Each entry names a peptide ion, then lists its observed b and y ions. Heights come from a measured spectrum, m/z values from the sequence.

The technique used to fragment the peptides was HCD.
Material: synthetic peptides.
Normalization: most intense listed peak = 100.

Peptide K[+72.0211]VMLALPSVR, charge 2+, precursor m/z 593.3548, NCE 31
175.119 10 = y(1)+
274.187 1 = y(2)+
300.192 44 = b(2)+
361.219 2 = y(3)+
378.242 1 = y(7)++
431.232 25 = b(3)+
458.272 29 = y(4)+
506.299 1 = b(9)++
544.316 4 = b(4)+
571.356 20 = y(5)+
615.353 4 = b(5)+
642.393 41 = y(6)+
728.438 1 = b(6)+
755.477 36 = y(7)+
886.518 100 = y(8)+
985.586 11 = y(9)+

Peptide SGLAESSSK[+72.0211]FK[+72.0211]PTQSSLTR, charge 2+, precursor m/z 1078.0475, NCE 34
175.119 13 = y(1)+
258.145 21 = b(3)+
276.167 3 = y(2)+
329.182 6 = b(4)+
458.225 5 = b(5)+
476.283 3 = y(4)+
563.315 8 = y(5)+
691.373 4 = y(6)+
792.421 3 = y(7)+
889.474 100 = y(8)+
919.437 4 = b(9)+
1089.590 33 = y(9)+
1236.658 40 = y(10)+
1436.774 12 = y(11)+
1523.806 18 = y(12)+
1610.838 13 = y(13)+
1697.870 11 = y(14)+

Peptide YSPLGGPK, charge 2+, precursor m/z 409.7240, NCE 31
147.113 17 = y(1)+
244.166 8 = y(2)+
251.103 22 = b(2)+
284.676 54 = y(6)++
301.187 5 = y(3)+
328.192 2 = y(7)++
358.208 21 = y(4)+
461.239 1 = b(4)+
471.293 14 = y(5)+
568.345 100 = y(6)+
655.377 29 = y(7)+
672.335 1 = b(7)+

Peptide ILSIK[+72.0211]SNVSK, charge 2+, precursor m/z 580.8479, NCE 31
147.113 26 = y(1)+
227.175 46 = b(2)+
234.145 19 = y(2)+
314.207 25 = b(3)+
367.706 3 = y(6)++
424.248 7 = y(7)++
447.256 6 = y(4)+
507.795 4 = b(9)++
524.306 5 = y(9)++
534.288 25 = y(5)+
627.408 1 = b(5)+
734.404 35 = y(6)+
847.488 17 = y(7)+
934.520 100 = y(8)+
1047.604 8 = y(9)+

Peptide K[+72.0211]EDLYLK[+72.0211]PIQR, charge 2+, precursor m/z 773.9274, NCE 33
175.119 13 = y(1)+
303.178 9 = y(2)+
330.166 32 = b(2)+
357.219 1 = y(5)++
416.262 3 = y(3)+
445.193 77 = b(3)+
513.314 100 = y(4)+
558.277 15 = b(4)+
713.430 59 = y(5)+
721.340 6 = b(5)+
826.515 74 = y(6)+
834.424 4 = b(6)+
989.578 83 = y(7)+
1034.540 1 = b(7)+
1102.662 28 = y(8)+
1217.689 73 = y(9)+
1346.731 20 = y(10)+

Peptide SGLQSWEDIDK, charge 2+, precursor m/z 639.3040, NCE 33
145.061 9 = b(2)+
147.113 16 = y(1)+
258.145 32 = b(3)+
262.140 36 = y(2)+
375.224 22 = y(3)+
386.203 6 = b(4)+
473.235 4 = b(5)+
490.251 34 = y(4)+
619.293 29 = y(5)+
788.357 1 = b(7)+
805.373 42 = y(6)+
892.405 100 = y(7)+
1020.463 23 = y(8)+
1133.547 2 = y(9)+

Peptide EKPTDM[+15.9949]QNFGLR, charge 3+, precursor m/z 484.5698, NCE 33
175.119 55 = y(1)+
246.650 4 = y(4)++
258.145 7 = b(2)+
286.140 1 = b(5)++
288.203 17 = y(2)+
345.224 100 = y(3)+
441.219 1 = y(7)++
456.245 1 = b(4)+
492.293 100 = y(4)+
549.256 6 = y(9)++
571.272 8 = b(5)+
597.782 8 = y(10)++
606.336 65 = y(5)+
661.830 1 = y(11)++
718.308 2 = b(6)+
734.394 26 = y(6)+
846.366 2 = b(7)+
881.430 2 = y(7)+
960.409 1 = b(8)+
996.457 5 = y(8)+
1097.504 7 = y(9)+
1107.478 1 = b(9)+